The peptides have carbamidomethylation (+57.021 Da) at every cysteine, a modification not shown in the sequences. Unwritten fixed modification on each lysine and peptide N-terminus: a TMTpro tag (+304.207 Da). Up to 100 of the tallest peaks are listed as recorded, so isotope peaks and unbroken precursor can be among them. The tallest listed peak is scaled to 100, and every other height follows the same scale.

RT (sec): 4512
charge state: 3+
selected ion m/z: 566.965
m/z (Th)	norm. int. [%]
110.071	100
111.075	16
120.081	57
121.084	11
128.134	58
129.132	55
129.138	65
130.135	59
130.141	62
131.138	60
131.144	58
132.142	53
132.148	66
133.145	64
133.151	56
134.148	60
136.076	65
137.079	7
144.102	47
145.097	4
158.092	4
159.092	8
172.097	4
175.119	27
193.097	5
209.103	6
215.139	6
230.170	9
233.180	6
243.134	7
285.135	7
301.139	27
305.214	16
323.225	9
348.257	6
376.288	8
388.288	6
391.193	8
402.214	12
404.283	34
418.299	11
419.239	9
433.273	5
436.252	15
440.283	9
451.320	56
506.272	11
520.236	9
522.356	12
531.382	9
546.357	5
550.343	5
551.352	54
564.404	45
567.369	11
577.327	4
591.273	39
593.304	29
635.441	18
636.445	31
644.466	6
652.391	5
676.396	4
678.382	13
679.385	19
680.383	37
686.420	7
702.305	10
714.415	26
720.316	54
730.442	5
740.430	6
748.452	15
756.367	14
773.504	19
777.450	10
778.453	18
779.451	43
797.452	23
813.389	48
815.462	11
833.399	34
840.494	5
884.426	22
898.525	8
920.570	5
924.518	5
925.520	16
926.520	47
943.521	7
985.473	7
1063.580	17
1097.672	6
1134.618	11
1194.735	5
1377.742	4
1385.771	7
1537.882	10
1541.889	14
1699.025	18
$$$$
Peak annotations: 175.12 is y1, 419.24 is y3, 506.27 is y4, 593.30 is y5, 756.37 is y6, 813.39 is y7, 884.43 is y8, 985.47 is y9, 404.28 is b1, 551.35 is b2, 714.42 is b3, 815.46 is b4, 943.52 is b6, 158.09 is y1-17, 402.21 is y3-17, 797.45 is b4-18, 376.29 is a1, 686.42 is a3, 120.08 is imm F, 136.08 is imm Y, 305.21 is intact tag, 128.13 is reporter, 129.13 is reporter, 129.14 is reporter, 130.14 is reporter, 130.14 is reporter, 131.14 is reporter, 131.14 is reporter, 132.14 is reporter, 132.15 is reporter, 133.15 is reporter, 133.15 is reporter, 134.15 is reporter, 121.08 is imm F isotope, 137.08 is imm Y isotope
Proposed sequence: VFYTAGYSSPFR (secure)
PTMs: only the fixed ones; Explained intensity: 54%; Bonds covered: 10 of 11; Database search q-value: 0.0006; Protein: Heme-binding protein 2 (Hebp2, A6JPA3); Location: 171-182; Organism: Rattus norvegicus; Neutral mass: 1697.873 Da; Order taken from the database: P10-F11
Probable co-eluting peptide: MLEVFHAIK [z=3] - 451.32 is y1, 564.40 is y2, 635.44 is y3, 678.38 is b3, 777.45 is b4, 924.52 is b5

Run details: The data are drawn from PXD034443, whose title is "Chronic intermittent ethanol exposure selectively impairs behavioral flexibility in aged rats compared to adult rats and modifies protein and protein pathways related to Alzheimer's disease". Sample from Rattus norvegicus. Sample details: material: hippocampus; time: aged (70 weeks old at start); tmt mix: ethanol gavage and water gavage rats; fraction: 19. Cleavage enzyme: trypsin. Source instrument: Q Exactive HF.